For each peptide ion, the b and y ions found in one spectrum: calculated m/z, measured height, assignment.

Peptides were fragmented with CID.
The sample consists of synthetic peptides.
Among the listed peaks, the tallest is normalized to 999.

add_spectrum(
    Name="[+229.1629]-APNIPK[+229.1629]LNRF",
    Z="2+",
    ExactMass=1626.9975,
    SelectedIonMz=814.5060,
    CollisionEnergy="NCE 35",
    peak_list=[(301.207, 320, "b1"), (322.187, 10, "y2"), (436.230, 20, "y3"), (502.316, 40, "y6 2+"), (512.303, 140, "b3"), (540.352, 30, "b6 2+"), (549.314, 30, "y4"), (558.858, 20, "y7 2+"), (596.895, 20, "b7 2+"), (625.387, 200, "b4"), (653.916, 60, "b8 2+"), (664.406, 599, "y9 2+"), (722.440, 40, "b5"), (731.967, 500, "b9 2+"), (906.572, 30, "y5"), (1003.625, 529, "y6"), (1079.698, 30, "b6"), (1116.709, 70, "y7"), (1192.782, 20, "b7"), (1230.752, 30, "y8"), (1306.825, 20, "b8"), (1327.805, 999, "y9")]
)

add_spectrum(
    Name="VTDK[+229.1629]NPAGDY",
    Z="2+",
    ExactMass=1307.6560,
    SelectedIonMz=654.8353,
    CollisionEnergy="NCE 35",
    peak_list=[(297.108, 40, "y2"), (316.150, 10, "b3"), (354.130, 50, "y3"), (394.229, 10, "b5 2+"), (425.167, 20, "y4"), (442.756, 40, "b6 2+"), (478.274, 270, "b7 2+"), (497.264, 60, "y7 2+"), (506.785, 360, "b8 2+"), (522.219, 729, "y5"), (554.777, 150, "y8 2+"), (564.298, 999, "b9 2+"), (605.301, 230, "y9 2+"), (636.262, 200, "y6"), (673.408, 210, "b4"), (787.451, 899, "b5"), (955.541, 160, "b7"), (993.520, 40, "y7"), (1012.562, 40, "b8"), (1108.547, 40, "y8")]
)

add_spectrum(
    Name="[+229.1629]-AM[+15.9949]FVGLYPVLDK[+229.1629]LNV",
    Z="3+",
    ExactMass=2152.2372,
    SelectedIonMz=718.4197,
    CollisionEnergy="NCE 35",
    peak_list=[(232.129, 40, "y2"), (345.213, 60, "y3"), (448.243, 90, "b2"), (465.795, 20, "y6 2+"), (515.329, 70, "y7 2+"), (563.855, 569, "y8 2+"), (595.311, 50, "b3"), (645.387, 130, "y9 2+"), (694.380, 110, "b4"), (702.471, 110, "y4"), (751.401, 120, "b5"), (779.974, 10, "y12 2+"), (817.498, 180, "y5"), (864.485, 470, "b6"), (905.023, 799, "b12 2+"), (930.582, 440, "y6"), (961.565, 999, "b13 2+"), (1027.548, 629, "b7"), (1029.651, 90, "y7"), (1126.703, 190, "y8"), (1223.670, 30, "b9")]
)

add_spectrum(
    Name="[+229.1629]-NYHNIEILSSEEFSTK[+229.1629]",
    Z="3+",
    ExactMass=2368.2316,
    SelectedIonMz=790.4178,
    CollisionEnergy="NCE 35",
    peak_list=[(322.671, 10, "b3 2+"), (344.213, 20, "b1"), (376.276, 250, "y1"), (379.693, 60, "b4 2+"), (436.235, 60, "b5 2+"), (477.323, 230, "y2"), (500.756, 290, "b6 2+"), (507.276, 20, "b2"), (528.774, 130, "y7 2+"), (557.298, 270, "b7 2+"), (564.355, 370, "y3"), (572.290, 20, "y8 2+"), (613.840, 310, "b8 2+"), (628.832, 20, "y9 2+"), (644.335, 70, "b3"), (657.356, 190, "b9 2+"), (685.374, 20, "y10 2+"), (700.872, 30, "b10 2+"), (711.424, 390, "y4"), (749.896, 30, "y11 2+"), (758.378, 529, "b4"), (765.393, 180, "b11 2+"), (806.438, 20, "y12 2+"), (829.915, 999, "b12 2+"), (840.466, 250, "y5"), (871.462, 50, "b5"), (903.449, 899, "b13 2+"), (946.965, 480, "b14 2+"), (969.509, 110, "y6"), (997.489, 240, "b15 2+"), (1000.505, 50, "b6"), (1013.520, 10, "y15 2+"), (1056.541, 120, "y7"), (1113.589, 50, "b7"), (1143.573, 130, "y8"), (1226.673, 50, "b8"), (1256.657, 40, "y9"), (1369.741, 20, "y10")]
)

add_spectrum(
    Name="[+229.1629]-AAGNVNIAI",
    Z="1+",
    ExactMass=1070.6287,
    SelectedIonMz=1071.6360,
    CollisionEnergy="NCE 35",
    peak_list=[(372.244, 40, "b2"), (429.266, 30, "b3"), (543.309, 180, "b4"), (642.377, 240, "b5"), (643.377, 20, "y6"), (756.420, 589, "b6"), (771.436, 10, "y8"), (869.504, 999, "b7"), (940.541, 729, "b8")]
)